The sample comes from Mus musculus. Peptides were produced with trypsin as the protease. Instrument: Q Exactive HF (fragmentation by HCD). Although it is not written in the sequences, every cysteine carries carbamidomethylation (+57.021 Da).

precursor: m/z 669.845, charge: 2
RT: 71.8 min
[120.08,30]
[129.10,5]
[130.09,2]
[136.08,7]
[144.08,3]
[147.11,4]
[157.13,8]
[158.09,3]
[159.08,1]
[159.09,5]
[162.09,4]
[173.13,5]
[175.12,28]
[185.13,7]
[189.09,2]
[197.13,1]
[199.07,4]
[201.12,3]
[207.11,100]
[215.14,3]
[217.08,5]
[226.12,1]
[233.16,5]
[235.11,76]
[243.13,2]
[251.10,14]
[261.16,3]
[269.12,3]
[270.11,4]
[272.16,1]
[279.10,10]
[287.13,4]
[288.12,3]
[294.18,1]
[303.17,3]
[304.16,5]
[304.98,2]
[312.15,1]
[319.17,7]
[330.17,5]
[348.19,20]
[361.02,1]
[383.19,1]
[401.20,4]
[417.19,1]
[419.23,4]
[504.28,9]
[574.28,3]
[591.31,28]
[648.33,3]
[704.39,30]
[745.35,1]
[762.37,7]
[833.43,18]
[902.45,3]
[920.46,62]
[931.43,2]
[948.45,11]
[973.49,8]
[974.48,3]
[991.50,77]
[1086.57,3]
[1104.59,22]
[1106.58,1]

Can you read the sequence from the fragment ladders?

The precursor sits at m/z 669.845 with charge 2+, so the neutral mass is 1337.675 Da.

Starting from water plus a proton (19.018), the y series reads from the C-terminus:
y1 175.12: +156.10 = R
y2 304.16: +129.04 = E
y4 504.28: +200.12 = possibly L/I + S, or T + V
y5 591.31: +87.03 = S
y6 704.39: +113.08 = L/I
y7 833.43: +129.04 = E
y8 920.46: +87.03 = S
y9 991.50: +71.04 = A
y10 1104.59: +113.09 = L/I
From the last y ion to the intact peptide (MH+): 234.09 = possibly A + Y, or F + S, or H + P

b ladder, starting at 1.007 for a proton, read from the N-terminus:
b2 235.11: +234.10 = possibly A + Y, or F + S, or H + P
b3 348.19: +113.08 = L/I
b4 419.23: +71.04 = A

That gives [234.10]LASELS[200.12]ER; these steps do not settle the rest. Any L could be I.

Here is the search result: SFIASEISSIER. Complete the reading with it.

234.10 Da is SF, whose residues add up to 234.100.
200.12 Da is SI, whose residues add up to 200.116.
Total: 1337.683 Da calculated, 1337.675 Da from the precursor.

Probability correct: 0.99
Fragment matches:
- 120.08: F immonium
- 157.13: int IA-CO
- 158.09: y1-NH3
- 159.08: int AS
- 173.13: int IS-CO
- 175.12: y1
- 185.13: int IA
- 189.09: int SE-CO
- 199.07: int SE-H2O
- 201.12: int IS
- 207.11: a2
- 215.14: int EI-CO
- 217.08: int SE
- 233.16: int FI-CO
- 235.11: b2
- 243.13: int EI
- 261.16: int FI
- 270.11: int ASE-H2O
- 272.16: int IAS
- 287.13: y2-NH3
- 288.12: int ASE
- 304.16: y2
- 348.19: b3
- 401.20: int IASE
- 417.19: int SEIS
- 419.23: b4
- 504.28: y4
- 574.28: y5-NH3
- 591.31: y5
- 704.39: y6
- 833.43: y7
- 902.45: y8-H2O
- 920.46: y8
- 973.49: y9-H2O
- 974.48: y9-NH3
- 991.50: y9
- 1086.57: y10-H2O
- 1104.59: y10